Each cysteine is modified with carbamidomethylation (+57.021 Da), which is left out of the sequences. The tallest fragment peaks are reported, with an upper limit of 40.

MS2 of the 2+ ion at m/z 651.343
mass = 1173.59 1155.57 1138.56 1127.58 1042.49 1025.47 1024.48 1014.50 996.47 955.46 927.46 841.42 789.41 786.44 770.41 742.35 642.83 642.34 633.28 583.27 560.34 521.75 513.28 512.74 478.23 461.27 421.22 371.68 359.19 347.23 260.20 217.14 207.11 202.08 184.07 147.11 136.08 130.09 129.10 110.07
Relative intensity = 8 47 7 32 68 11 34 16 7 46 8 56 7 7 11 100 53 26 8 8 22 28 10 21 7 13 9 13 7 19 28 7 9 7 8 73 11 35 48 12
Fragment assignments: {"742.35": "b6", "147.11": "y1", "1042.49": "b9", "841.42": "b7", "642.83": "precursor-NH3 2+", "129.10": "y1-H2O", "1155.57": "b10", "955.46": "b8", "130.09": "y1-NH3", "1024.48": "b9-H2O", "1127.58": "y10-H2O", "521.75": "b9 2+", "260.20": "y2", "642.34": "precursor-H2O 2+", "560.34": "y5", "512.74": "b9-H2O 2+", "347.23": "y3", "1014.50": "y9-NH3", "371.68": "b6 2+", "461.27": "y4", "1025.47": "b9-NH3", "513.28": "b4", "421.22": "b7 2+", "184.07": "int NS-H2O", "927.46": "a8", "478.23": "b8 2+", "1138.56": "b10-NH3", "202.08": "int NS", "789.41": "y7"}
Leading candidate: RNLENDVNSLK 99%
Monoisotopic mass: 1300.6735 Da; Intensity explained: 90%; Bonds covered: 6 of 10; Precursor neutral mass: 1300.671 Da; Stretches of unproven order: R1-E4, N5-D6

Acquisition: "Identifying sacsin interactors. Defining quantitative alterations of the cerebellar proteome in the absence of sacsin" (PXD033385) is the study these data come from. The study covers Homo sapiens and Mus musculus. Conditions of this sample: strain: C57BL/6; material: cerebellum; genotype: wild type; extract: whole tissue lysate (8 M urea); method: Orbitrap Exploris 480. For digestion, trypsin was used. How were the ions fragmented? By HCD.